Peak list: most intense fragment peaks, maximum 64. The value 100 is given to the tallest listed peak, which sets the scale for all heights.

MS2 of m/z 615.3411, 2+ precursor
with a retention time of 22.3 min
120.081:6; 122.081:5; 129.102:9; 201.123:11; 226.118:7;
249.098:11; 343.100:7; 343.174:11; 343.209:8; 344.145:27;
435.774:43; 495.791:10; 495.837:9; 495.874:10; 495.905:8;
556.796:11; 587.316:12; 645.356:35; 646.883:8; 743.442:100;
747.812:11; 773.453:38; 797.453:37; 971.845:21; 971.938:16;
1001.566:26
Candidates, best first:
1) VEDIKEDLIR (prob. 90%)
Modified residues: none
Chemical formula: C53H92N14O19
Share of listed intensity explained: 30%
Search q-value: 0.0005
Stretches of unproven order: V1-E2, E6-R10
Peak identities:
ion	m/z
y5	645.356
y6	773.453
y8	1001.566
b3	344.145
y9-H2O(2+)	556.796
a2	201.123

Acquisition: The sample material stems from Spironucleus salmonicida. Conditions of this sample: extract: native anti-HA co-immunoprecipitation eluate. Protein cleavage by trypsin. MS/MS acquired on Orbitrap Fusion Lumos.